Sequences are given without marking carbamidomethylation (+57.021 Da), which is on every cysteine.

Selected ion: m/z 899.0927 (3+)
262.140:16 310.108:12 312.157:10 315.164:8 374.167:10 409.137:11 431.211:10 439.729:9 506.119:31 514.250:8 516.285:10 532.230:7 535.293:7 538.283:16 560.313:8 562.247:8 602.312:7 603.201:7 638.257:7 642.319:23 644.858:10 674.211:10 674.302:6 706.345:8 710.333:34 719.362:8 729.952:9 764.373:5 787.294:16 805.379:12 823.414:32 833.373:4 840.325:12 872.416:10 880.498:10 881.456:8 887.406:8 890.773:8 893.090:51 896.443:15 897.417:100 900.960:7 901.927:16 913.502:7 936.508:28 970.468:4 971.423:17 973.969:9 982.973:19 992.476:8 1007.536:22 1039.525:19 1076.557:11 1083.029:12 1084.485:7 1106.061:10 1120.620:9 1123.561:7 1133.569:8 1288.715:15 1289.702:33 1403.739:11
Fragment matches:
431.211: y3
764.373: y6
1133.569: y9
982.973: y16^2+
1039.525: y17^2+
1083.029: y18^2+
973.969: y16-18^2+
893.090: p-18^3+
Leading candidate: QGEESSIEDLM[Oxidation]DLVQQIVSFHM[Oxidation]K (90%)
Modifications: oxidation on M11 and oxidation on M22
Calculated mass: 2694.2517 Da
Mass error: +1.7 ppm
Explained intensity: 15%
Cleavages seen: 6 of 22
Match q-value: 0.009
Measured neutral mass: 2694.256 Da

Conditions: The sample was taken from Arabidopsis thaliana. Experimental condition: extract: IgG bead affinity purification, in-gel tryptic digest. Peptides were produced with trypsin as the protease. Spectra were acquired on maXis.